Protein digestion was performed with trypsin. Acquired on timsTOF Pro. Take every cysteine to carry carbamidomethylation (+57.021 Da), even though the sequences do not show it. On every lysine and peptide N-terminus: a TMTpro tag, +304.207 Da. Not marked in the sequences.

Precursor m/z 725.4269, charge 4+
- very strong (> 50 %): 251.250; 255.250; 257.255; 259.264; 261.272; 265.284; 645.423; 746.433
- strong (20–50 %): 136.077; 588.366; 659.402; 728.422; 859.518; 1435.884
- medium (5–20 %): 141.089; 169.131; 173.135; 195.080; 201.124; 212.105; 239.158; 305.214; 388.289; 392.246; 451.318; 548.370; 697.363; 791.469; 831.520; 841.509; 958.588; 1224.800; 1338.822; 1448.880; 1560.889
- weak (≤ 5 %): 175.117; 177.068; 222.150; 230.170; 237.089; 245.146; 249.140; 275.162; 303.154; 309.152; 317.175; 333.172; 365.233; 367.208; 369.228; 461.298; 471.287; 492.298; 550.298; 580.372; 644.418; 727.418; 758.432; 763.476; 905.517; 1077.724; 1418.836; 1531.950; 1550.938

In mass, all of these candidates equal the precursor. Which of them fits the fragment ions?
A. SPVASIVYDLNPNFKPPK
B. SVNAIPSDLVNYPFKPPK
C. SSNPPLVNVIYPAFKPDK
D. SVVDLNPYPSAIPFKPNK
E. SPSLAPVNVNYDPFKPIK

Answer: A, SPVASIVYDLNPNFKPPK. Counting the matched b and y ions gives 13 for A, 6 for B, 2 for C, 4 for D and 2 for E.

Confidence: firm
Identified fragments: {"y1": 451.318, "y2": 548.370, "y3": 645.423, "y4": 1077.724, "y5": 1224.800, "y6": 1338.822, "y7": 1435.884, "b1": 392.246, "b3": 588.366, "b4": 659.402, "b5": 746.433, "b6": 859.518, "b7": 958.588, "b2-H2O": 471.287, "b5-H2O": 728.422, "b6-H2O": 841.509, "a2": 461.298, "a6": 831.520, "int(PNFK)": 791.469, "imm(Y)": 136.077, "cleaved tag": 305.214}